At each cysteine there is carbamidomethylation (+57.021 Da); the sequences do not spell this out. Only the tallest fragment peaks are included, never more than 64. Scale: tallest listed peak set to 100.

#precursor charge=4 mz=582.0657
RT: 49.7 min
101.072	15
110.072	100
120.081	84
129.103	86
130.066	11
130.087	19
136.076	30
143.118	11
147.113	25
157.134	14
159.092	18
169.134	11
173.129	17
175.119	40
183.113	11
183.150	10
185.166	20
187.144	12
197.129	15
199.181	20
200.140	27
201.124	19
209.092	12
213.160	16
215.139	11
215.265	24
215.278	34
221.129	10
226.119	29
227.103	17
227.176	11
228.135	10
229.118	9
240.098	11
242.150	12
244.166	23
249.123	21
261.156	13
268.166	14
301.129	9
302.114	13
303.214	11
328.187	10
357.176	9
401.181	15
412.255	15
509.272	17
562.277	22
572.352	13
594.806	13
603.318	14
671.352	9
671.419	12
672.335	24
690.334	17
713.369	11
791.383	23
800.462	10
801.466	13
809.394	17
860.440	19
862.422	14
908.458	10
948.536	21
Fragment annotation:
m/z 147.113: y1
m/z 261.156: y2
m/z 509.272: y4
m/z 672.335: y5
m/z 809.394: y6
m/z 908.458: y7
m/z 603.318: b10^2+
m/z 129.103: y1-H2O
m/z 130.087: y1-NH3
m/z 791.383: y6-H2O
m/z 226.119: b2-NH3
m/z 594.806: b10-NH3^2+
m/z 328.187: internal DIV
m/z 357.176: internal VEQ
m/z 101.072: immonium Q
m/z 110.072: immonium H
m/z 120.081: immonium F
m/z 136.076: immonium Y
Peptide: KNLVEQHIQDIVVHYTFNK (prob. 90%)
Error: +2.6 ppm; Bond coverage: 7 of 18; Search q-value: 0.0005; From protein: Dolichyl-diphosphooligosaccharide--protein glycosyltransferase subunit 1 (RPN1, P04843); Taxon: Homo sapiens; Measured neutral mass: 2324.234 Da

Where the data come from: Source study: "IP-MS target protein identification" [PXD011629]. Proteolysis was carried out with trypsin. Tandem mass spectra were obtained by HCD.